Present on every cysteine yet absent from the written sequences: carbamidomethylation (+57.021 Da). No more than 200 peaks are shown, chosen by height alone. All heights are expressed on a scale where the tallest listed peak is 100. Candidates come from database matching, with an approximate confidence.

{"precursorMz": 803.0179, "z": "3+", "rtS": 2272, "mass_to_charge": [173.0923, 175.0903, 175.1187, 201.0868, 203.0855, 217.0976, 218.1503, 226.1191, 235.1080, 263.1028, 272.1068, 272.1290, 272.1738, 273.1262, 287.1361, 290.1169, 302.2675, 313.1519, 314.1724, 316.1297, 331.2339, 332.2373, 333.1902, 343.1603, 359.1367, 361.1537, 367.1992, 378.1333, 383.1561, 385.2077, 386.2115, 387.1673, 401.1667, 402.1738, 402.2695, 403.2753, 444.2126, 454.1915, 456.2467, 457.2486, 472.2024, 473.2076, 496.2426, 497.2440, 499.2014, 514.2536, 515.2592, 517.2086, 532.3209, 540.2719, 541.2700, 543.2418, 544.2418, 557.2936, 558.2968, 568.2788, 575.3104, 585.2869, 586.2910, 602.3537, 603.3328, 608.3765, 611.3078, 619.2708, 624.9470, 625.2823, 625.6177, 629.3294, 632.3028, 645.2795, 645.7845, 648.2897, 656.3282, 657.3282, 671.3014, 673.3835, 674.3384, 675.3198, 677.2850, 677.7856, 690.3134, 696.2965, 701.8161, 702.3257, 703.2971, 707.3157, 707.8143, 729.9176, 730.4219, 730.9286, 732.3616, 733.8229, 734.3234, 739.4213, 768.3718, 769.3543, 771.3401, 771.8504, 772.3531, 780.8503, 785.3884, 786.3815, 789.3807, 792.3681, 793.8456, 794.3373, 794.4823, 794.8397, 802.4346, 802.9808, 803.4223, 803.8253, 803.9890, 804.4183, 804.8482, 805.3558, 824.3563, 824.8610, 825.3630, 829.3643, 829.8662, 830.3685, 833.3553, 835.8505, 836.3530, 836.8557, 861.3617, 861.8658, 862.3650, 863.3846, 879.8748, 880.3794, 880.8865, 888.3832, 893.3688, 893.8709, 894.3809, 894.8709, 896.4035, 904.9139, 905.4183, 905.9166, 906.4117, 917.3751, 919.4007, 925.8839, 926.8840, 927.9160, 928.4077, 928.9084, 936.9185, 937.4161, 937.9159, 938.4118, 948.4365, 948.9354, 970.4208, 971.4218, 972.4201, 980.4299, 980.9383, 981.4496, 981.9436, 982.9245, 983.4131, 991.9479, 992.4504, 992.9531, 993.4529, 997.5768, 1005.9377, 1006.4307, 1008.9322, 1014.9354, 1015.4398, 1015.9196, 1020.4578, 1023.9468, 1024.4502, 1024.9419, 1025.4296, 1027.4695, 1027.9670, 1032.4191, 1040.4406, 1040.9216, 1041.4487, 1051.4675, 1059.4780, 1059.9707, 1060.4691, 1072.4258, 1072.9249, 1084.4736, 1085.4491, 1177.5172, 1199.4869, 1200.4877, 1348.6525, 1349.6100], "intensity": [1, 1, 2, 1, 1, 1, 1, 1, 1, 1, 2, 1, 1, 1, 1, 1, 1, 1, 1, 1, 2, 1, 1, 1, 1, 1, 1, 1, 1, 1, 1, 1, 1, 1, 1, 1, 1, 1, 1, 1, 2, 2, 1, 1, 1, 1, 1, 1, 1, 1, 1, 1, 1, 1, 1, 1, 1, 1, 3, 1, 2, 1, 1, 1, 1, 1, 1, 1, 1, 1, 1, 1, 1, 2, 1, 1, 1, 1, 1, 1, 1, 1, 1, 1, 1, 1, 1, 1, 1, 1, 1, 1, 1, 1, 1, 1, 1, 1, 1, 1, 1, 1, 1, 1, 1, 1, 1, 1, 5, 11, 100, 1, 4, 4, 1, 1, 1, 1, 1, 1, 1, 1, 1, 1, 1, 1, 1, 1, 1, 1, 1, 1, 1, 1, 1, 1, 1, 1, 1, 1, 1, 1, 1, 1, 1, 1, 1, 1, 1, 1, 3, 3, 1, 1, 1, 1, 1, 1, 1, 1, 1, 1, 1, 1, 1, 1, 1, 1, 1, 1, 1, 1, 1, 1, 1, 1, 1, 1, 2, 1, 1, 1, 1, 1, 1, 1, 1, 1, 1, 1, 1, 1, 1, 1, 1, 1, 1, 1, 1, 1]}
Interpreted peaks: 175.1187: y1 | 333.1902: y3 | 696.2965: y6 | 833.3553: y7 | 970.4208: y8 | 1084.4736: y9 | 1199.4869: y10 | 707.3157: y12(2+) | 780.8503: y13(2+) | 824.3563: y14(2+) | 888.3832: y15(2+) | 936.9185: y16(2+) | 1023.9468: y18(2+) | 1059.4780: y19(2+) | 290.1169: b3 | 361.1537: b4 | 980.4299: b18(2+) | 632.3028: y6-64 | 769.3543: y7-64 | 1020.4578: y9-64 | 771.8504: y13-18(2+) | 792.3681: y14-64(2+) | 879.8748: y15-17(2+) | 904.9139: y16-64(2+) | 927.9160: y16-18(2+) | 928.4077: y16-17(2+) | 991.9479: y18-64(2+) | 1014.9354: y18-18(2+) | 1015.4398: y18-17(2+) | 1027.4695: y19-64(2+) | 272.1068: b3-18 | 517.2086: b6-18 | 829.3643: b9-18 | 971.4218: b18-18(2+) | 313.1519: int. SPQ | 343.1603: int. LDN | 444.2126: int. TLDN | 707.8143: y12(2+) iso1 | 772.3531: y13-18(2+) iso1 | 824.8610: y14(2+) iso1 | 825.3630: y14(2+) iso2 | 830.3685: b9-18 iso1 | 880.3794: y15-17(2+) iso1 | 880.8865: y15-17(2+) iso2 | 905.4183: y16-64(2+) iso1 | 905.9166: y16-64(2+) iso2 | 906.4117: y16-64(2+) iso3 | 928.9084: y16-17(2+) iso1 | 937.4161: y16(2+) iso1 | 937.9159: y16(2+) iso2 | 938.4118: y16(2+) iso3 | 980.9383: b18(2+) iso1 | 992.4504: y18-64(2+) iso1 | 992.9531: y18-64(2+) iso2 | 993.4529: y18-64(2+) iso3 | 1024.4502: y18(2+) iso1 | 1027.9670: y19-64(2+) iso1 | 1059.9707: y19(2+) iso1 | 1060.4691: y19(2+) iso2 | 1200.4877: y10 iso1
Candidate sequences:
#1 GTMASSPQSFTLDNHHTM[Oxidation]DTGR, high
Mods: oxidation on M18; Elemental formula: C97H151N31O37S2; Precursor mass error: -0.4 ppm; Explained intensity: 19%; Bonds covered: 15 of 21; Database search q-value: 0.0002; Organism: Ectocarpus siliculosus; Measured neutral mass: 2406.032 Da; Residues whose order the peaks leave open: G1-M3, T11-L12, T17-M18, T20-G21

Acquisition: Species sampled: Ectocarpus siliculosus. Conditions of this sample: strain: Ec32; material: histones from isolated nuclei; extract: acid-extracted histones, SDS-PAGE gel band, protease digest. The protease here was trypsin. MS instrument: Q Exactive HF-X | fragmentation: HCD.